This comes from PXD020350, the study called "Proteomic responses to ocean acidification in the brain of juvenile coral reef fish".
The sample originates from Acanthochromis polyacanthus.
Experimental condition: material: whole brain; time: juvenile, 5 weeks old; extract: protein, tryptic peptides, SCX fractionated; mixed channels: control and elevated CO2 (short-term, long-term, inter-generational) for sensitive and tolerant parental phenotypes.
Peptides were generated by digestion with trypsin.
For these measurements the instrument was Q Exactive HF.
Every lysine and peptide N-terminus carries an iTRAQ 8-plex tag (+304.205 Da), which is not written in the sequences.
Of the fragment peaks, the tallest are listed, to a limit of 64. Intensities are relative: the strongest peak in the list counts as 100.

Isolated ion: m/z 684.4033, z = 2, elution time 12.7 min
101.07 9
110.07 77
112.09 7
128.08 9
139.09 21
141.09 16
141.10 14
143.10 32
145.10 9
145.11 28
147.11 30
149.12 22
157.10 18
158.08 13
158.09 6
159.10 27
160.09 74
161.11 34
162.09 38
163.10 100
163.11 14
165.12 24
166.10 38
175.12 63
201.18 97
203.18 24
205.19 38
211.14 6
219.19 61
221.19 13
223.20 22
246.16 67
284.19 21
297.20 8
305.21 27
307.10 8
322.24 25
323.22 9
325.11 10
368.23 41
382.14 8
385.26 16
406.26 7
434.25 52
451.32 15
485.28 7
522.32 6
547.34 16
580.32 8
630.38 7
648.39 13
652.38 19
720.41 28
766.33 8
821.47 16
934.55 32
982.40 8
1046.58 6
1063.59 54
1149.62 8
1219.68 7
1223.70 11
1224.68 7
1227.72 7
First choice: ELTPTHPIR (99%)
Elemental formula: C54[13C]7H102N17[15N]O17 | Precursor mass error: +3.3 ppm | Matched intensity: 26% | Cleavages seen: 6 of 8 | Measured neutral mass: 1366.792 Da | Residues whose order the peaks leave open: P4-T5, P7-I8
Fragment ions:
175.12	y1
385.26	y3
522.32	y4
720.41	y6
821.47	y7
934.55	y8
434.25	b1
547.34	b2
648.39	b3
158.09	y1-17
368.23	y3-17
630.38	b3-18
406.26	a1
110.07	immonium H
112.09	immonium R-17
305.21	intact tag